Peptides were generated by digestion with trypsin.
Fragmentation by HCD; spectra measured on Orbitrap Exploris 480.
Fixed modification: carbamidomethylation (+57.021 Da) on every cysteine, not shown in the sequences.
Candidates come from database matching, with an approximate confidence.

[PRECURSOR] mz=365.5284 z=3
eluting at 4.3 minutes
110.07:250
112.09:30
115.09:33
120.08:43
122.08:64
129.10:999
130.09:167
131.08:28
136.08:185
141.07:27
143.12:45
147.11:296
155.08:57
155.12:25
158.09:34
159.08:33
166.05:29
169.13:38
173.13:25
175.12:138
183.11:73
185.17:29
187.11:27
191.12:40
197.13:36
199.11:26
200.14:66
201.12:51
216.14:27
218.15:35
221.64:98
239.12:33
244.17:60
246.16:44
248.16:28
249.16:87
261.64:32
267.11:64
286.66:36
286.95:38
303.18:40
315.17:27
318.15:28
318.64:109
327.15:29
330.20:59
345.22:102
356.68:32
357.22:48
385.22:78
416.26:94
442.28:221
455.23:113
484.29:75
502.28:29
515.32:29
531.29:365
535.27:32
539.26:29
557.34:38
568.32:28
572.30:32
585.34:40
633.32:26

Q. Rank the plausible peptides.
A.
- HEGSKNPVAR [99%]

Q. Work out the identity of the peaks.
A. [(110.07, "imm(H)"), (112.09, "imm(R-NH3)"), (158.09, "y_1-NH3"), (175.12, "y_1"), (221.64, "y_4²⁺"), (239.12, "a_2"), (246.16, "y_2"), (267.11, "b_2"), (318.15, "b_6-H2O²⁺"), (318.64, "b_6-NH3²⁺"), (345.22, "y_3"), (442.28, "y_4"), (539.26, "b_5")]